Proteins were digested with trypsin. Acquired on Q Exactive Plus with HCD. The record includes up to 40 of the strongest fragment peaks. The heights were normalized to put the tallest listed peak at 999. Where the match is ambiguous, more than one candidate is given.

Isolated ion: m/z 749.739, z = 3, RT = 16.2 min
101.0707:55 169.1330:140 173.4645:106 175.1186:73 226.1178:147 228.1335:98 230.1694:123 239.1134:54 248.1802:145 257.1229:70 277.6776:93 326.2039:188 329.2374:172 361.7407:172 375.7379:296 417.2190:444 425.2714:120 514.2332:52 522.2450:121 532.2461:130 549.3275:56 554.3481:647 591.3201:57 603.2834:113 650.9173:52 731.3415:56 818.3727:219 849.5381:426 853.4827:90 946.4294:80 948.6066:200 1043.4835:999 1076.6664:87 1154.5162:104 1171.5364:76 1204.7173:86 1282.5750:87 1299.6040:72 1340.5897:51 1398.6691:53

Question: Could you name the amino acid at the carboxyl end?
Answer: R, arginine.

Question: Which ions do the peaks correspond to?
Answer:
175.1186: y1
417.2190: y4
532.2461: y5
603.2834: y6
731.3415: y7
818.3727: y8
946.4294: y9
1043.4835: y10
522.2450: y10^2
1171.5364: y11
1299.6040: y12
1398.6691: y13
329.2374: b1
554.3481: b3
849.5381: b6
948.6066: b7
1076.6664: b8
1204.7173: b9
1154.5162: y11-NH3
1282.5750: y12-NH3
226.1178: int PQ
228.1335: int VQ
257.1229: int QQ
101.0707: immonium Q
230.1694: tag ion

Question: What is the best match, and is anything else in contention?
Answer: (+229.16)-VPQPVVVQQPQSQAN(+0.98)GGQR - 99%

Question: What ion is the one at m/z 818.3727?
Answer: The ion y8 gives the peak at m/z 818.3727; it corresponds to the last 8 residues (SQANGGQR), charge 1+.